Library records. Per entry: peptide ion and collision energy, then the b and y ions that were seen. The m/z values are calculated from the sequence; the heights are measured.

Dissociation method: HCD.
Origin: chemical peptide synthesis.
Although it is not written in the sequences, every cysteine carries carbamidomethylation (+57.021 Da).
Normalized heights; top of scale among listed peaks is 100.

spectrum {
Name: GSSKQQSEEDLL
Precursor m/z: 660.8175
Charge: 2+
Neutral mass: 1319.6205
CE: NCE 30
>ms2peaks
peak 132.102 / 28 = y1
peak 145.061 / 7 = b2
peak 245.186 / 32 = y2
peak 360.188 / 7 = b4
peak 416.693 / 5 = b8^2
peak 481.215 / 7 = b9^2
peak 488.246 / 16 = b5
peak 489.255 / 5 = y4
peak 538.728 / 41 = b10^2
peak 616.305 / 32 = b6
peak 703.337 / 14 = b7
peak 832.380 / 17 = b8
peak 833.389 / 9 = y7
peak 961.422 / 15 = b9
peak 1076.449 / 100 = b10
peak 1189.533 / 11 = b11
}

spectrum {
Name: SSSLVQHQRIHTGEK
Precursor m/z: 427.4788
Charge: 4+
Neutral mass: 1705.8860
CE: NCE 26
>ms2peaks
peak 147.113 / 4 = y1
peak 175.071 / 16 = b2
peak 411.886 / 3 = y10^3
peak 420.738 / 2 = y7^2
peak 434.225 / 4 = y4
peak 444.909 / 23 = y11^3
peak 482.604 / 31 = y12^3
peak 484.767 / 9 = y8^2
peak 511.615 / 100 = y13^3
peak 540.625 / 48 = y14^3
peak 553.297 / 19 = y9^2
peak 617.326 / 28 = y10^2
peak 666.860 / 45 = y11^2
peak 723.402 / 9 = y12^2
peak 766.918 / 2 = y13^2
}

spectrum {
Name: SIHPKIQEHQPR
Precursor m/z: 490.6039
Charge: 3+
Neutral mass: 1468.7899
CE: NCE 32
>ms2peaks
peak 175.119 / 6 = y1
peak 201.123 / 3 = b2
peak 269.148 / 3 = y4^2
peak 272.172 / 10 = y2
peak 338.182 / 22 = b3
peak 397.699 / 1 = y6^2
peak 400.230 / 6 = y3
peak 454.241 / 6 = y7^2
peak 518.288 / 10 = y8^2
peak 535.791 / 1 = b9^2
peak 537.289 / 10 = y4
peak 566.815 / 100 = y9^2
peak 666.332 / 7 = y5
peak 794.390 / 8 = y6
peak 907.474 / 8 = y7
peak 1035.569 / 3 = y8
peak 1132.622 / 1 = y9
}

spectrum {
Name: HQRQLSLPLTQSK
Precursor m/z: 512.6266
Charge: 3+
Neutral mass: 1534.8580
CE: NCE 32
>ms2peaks
peak 147.113 / 12 = y1
peak 234.145 / 26 = y2
peak 266.125 / 6 = b2
peak 275.646 / 10 = b4^2
peak 332.188 / 20 = b5^2
peak 337.198 / 42 = y6^2
peak 362.203 / 10 = y3
peak 375.704 / 72 = b6^2
peak 422.226 / 5 = b3
peak 432.246 / 56 = b7^2
peak 463.251 / 30 = y4
peak 480.772 / 20 = b8^2
peak 537.314 / 20 = b9^2
peak 550.284 / 3 = b4
peak 576.335 / 16 = y5
peak 587.838 / 11 = b10^2
peak 635.878 / 10 = y11^2
peak 651.867 / 6 = b11^2
peak 663.369 / 5 = b5
peak 673.388 / 100 = y6
peak 695.383 / 3 = b12^2
peak 699.907 / 27 = y12^2
peak 750.401 / 15 = b6
peak 786.472 / 7 = y7
peak 863.485 / 39 = b7
peak 873.504 / 6 = y8
peak 1073.621 / 2 = b9
}

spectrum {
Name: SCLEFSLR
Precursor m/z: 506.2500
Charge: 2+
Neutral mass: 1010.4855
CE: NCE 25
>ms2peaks
peak 175.119 / 3 = y1
peak 248.070 / 68 = b2
peak 288.203 / 3 = y2
peak 361.154 / 14 = b3
peak 375.235 / 12 = y3
peak 382.719 / 2 = y6^2
peak 462.734 / 13 = y7^2
peak 490.197 / 7 = b4
peak 522.303 / 36 = y4
peak 637.265 / 1 = b5
peak 651.346 / 64 = y5
peak 764.430 / 100 = y6
}

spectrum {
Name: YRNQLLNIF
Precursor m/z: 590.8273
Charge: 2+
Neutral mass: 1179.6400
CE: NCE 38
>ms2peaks
peak 166.086 / 20 = y1
peak 279.170 / 7 = y2
peak 281.640 / 9 = b4^2
peak 320.172 / 4 = b2
peak 338.182 / 5 = b5^2
peak 434.215 / 9 = b3
peak 508.288 / 2 = b8^2
peak 562.273 / 35 = b4
peak 675.357 / 43 = b5
peak 788.441 / 31 = b6
peak 902.484 / 100 = b7
peak 1015.568 / 2 = b8
}